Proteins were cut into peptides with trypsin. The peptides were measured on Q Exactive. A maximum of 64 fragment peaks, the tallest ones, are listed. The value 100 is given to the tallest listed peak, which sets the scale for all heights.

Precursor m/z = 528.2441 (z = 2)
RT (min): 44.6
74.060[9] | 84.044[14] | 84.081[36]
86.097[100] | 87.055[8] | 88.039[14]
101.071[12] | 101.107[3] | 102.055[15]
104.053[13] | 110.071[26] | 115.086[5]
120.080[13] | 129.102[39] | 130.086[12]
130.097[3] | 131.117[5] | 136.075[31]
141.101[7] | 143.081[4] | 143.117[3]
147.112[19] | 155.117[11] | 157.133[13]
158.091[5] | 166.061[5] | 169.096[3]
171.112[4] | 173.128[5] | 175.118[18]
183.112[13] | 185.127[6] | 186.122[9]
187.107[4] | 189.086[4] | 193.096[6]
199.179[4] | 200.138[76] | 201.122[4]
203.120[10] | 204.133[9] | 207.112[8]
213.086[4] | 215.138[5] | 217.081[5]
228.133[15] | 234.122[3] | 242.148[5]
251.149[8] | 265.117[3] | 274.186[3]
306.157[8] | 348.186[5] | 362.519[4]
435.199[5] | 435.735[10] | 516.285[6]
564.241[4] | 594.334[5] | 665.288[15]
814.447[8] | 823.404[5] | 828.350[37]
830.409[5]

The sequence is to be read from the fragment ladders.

The neutral mass of the precursor (m/z 528.2441, 2+) is 1054.474 Da.

For the y series, read from the C-terminus and start from water plus a proton (19.018):
y1 175.118: +156.100 = R
y2 306.157: +131.039 = M
y3 435.199: +129.042 = E
y4 564.241: +129.042 = E
y5 665.288: +101.047 = T
y6 828.350: +163.062 = Y
Step from the final y ion to the whole peptide (MH+): 227.13 = possibly A + R, or L/I + N, or Q + V (order not shown)

Together the steps give {227.13}YTEEMR, with each open stretch written as its mass.

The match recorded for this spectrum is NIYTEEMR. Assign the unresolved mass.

227.13: NI, 227.127 by calculation
Total: 1054.475 Da calculated, 1054.474 Da from the precursor.

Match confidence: 99%
Explained peaks: y1 +R (175.118); y2 +M (306.157); y3 +E (435.199); y4 +E (564.241); y5 +T (665.288); y6 +Y (828.350); b2 +NI (228.133); y1-NH3 (158.091); a1 (87.055); a2 (200.138); internal YT (265.117); imm. T (74.060); imm. E-H2O (84.044); imm. L/I (86.097); imm. E (102.055); imm. M (104.053); imm. Y (136.075)